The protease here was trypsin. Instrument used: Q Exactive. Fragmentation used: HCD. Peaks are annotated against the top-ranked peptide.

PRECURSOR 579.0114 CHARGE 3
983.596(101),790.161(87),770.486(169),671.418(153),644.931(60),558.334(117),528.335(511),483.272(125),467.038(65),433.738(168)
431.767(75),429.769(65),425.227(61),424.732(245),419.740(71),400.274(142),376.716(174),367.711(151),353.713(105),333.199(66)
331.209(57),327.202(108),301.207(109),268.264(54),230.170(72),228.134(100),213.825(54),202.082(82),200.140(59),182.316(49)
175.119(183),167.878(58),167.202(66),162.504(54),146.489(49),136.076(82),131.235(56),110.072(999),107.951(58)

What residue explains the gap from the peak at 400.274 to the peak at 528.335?
Observed 128.061, residue mass 128.059, matched to glutamine (Q).

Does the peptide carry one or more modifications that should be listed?
Yes, the peptide is modified: a TMT 6/10/11-plex tag on the N-terminus.

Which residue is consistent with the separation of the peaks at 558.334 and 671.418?
Delta = 113.084; match: leucine or isoleucine (L/I) (residue mass 113.084).

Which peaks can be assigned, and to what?
- y1+ +R, 175.119
- y3+ +VG, 331.209
- y5+ +NL, 558.334
- y6+ +I, 671.418
- y7+ +V, 770.486
- y9+ +NV, 983.596
- b1+ +[TMT6plex]-A, 301.207
- b2+ +V, 400.274
- b3+ +Q, 528.335
- b4++ +H, 333.199
- b5++ +S, 376.716
- b6++ +N, 433.738
- b7++ +V, 483.272
- b5-H2O++, 367.711
- b6-H2O++, 424.732
- b6-NH3++, 425.227
- int(VQ-CO), 200.140
- int(SN), 202.082
- int(VQ), 228.134
- int(VIN), 327.202
- immonium H, 110.072
- tag ion, 230.170

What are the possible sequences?
[TMT6plex]-AVQHSNVVINLVGR - 99%

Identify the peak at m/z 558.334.
m/z 558.334: y5+, the last 5 residues (NLVGR), charge 1+.

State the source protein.
NADH dehydrogenase [ubiquinone] 1 alpha subcomplex subunit 9, mitochondrial (NDUFA9, G1TM60), residues 119 to 132.

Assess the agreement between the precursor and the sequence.
Theory gives m/z 579.0107; the error is then +1.2 ppm.

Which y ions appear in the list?
y1, y3, y5, y6, y7 and y9.